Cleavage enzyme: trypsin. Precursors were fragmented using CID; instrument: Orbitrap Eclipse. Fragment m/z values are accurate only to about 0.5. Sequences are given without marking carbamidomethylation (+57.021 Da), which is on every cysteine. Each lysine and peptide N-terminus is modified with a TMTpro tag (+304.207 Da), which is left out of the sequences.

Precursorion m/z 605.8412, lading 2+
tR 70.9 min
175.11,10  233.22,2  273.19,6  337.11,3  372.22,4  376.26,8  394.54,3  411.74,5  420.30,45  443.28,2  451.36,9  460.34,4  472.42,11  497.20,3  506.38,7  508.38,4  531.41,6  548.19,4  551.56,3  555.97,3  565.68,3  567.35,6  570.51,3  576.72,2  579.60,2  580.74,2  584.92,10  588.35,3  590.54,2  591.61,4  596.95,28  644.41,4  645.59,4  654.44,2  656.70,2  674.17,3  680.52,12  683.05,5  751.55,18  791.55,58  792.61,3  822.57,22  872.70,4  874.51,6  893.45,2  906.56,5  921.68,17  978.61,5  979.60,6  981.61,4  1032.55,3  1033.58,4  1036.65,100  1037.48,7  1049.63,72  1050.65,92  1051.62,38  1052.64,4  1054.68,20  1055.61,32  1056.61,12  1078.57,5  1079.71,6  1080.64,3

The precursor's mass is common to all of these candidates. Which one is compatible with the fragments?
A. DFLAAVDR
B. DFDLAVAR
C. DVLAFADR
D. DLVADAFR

A

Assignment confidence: high
Fragment assignments:
- 175.11: y1
- 273.19: y2-17
- 372.22: y3-17
- 420.30: b1
- 443.28: y4-17
- 460.34: y4
- 531.41: y5
- 567.35: b2
- 596.95: precursor-18^2+
- 644.41: y6
- 680.52: b3
- 751.55: b4
- 791.55: y7
- 792.61: y7 13C
- 822.57: b5
- 921.68: b6
- 1036.65: b7
- 1037.48: b7 13C